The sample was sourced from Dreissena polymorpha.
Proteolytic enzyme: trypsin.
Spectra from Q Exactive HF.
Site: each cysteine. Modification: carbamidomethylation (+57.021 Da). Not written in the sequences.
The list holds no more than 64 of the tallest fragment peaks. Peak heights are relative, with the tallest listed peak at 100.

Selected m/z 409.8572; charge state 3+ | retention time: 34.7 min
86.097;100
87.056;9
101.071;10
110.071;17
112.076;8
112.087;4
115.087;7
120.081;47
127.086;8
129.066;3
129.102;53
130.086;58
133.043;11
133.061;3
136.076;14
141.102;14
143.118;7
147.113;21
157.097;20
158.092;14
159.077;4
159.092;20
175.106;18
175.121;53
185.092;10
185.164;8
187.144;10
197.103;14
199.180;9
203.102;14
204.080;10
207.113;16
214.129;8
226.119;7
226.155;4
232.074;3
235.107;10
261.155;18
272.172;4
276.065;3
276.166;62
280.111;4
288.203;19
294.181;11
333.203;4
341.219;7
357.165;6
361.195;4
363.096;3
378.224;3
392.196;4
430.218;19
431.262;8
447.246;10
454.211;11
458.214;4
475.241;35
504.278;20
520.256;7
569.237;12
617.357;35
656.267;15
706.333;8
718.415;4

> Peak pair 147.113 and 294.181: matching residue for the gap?
Observed difference: 147.068. Matching residue: phenylalanine (F). Residue mass: 147.068.

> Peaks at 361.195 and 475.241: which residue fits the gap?
Taking the difference yields 114.046, in agreement with asparagine (N), residue mass 114.043.

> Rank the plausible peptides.
GRFNPSDCFK
Reliability: secure
Also possible: n/a

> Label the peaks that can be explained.
147.113 y1
294.181 y2
454.211 y3
569.237 y4
656.267 y5
214.129 b2
361.195 b3
475.241 b4
129.102 y1-H2O
130.086 y1-NH3
197.103 b2-NH3
458.214 b4-NH3
333.203 a3
447.246 a4
363.096 int SDC
87.056 imm(N)
112.087 imm(R-NH3)
120.081 imm(F)
133.043 imm(C(cam))

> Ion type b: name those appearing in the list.
b2, b3 and b4.